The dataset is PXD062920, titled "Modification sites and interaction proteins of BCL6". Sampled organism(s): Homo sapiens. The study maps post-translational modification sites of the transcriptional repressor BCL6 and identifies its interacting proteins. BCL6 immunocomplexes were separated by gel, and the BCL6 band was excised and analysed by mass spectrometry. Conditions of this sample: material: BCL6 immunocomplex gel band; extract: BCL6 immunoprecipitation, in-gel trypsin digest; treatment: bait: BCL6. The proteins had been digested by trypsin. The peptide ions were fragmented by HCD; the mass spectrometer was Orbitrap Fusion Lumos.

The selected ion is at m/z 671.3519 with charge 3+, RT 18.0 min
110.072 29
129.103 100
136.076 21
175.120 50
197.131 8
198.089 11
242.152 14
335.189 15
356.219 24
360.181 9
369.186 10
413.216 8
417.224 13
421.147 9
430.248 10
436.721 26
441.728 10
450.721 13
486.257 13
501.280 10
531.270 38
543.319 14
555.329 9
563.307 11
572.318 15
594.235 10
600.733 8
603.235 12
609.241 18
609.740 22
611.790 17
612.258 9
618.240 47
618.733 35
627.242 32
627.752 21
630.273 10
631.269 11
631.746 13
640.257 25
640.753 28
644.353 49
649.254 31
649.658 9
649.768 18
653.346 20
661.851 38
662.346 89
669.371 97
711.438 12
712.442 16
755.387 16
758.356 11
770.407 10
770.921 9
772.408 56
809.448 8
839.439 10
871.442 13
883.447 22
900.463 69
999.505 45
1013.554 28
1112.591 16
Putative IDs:
1) [Acetyl]-AKPSHSSYVLQQLNNQR [fairly confident, 90%]
Chemical formula: C86H138N28O28
Theoretical neutral mass: 2011.0235 Da
Precursor error: +5.1 ppm
Share of listed intensity explained: 34%
Bond coverage: 11 of 16
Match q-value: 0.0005
Protein: Zinc finger and BTB domain-containing protein 1 (ZBTB1, Q9Y2K1)
Protein positions: 2-18
Species: Homo sapiens
Marked peaks:
- imm H, 110.072
- imm Y, 136.076
- y1, 175.120
- b2, 242.152
- b7-H2O++, 360.181
- b7++, 369.186
- y3, 417.224
- b8++, 450.721
- y4, 531.270
- b5, 563.307
- y5, 644.353
- y6-NH3, 755.387
- y6, 772.408
- y7-NH3, 883.447
- y7, 900.463
- b9, 999.505
- y8, 1013.554
- b10, 1112.591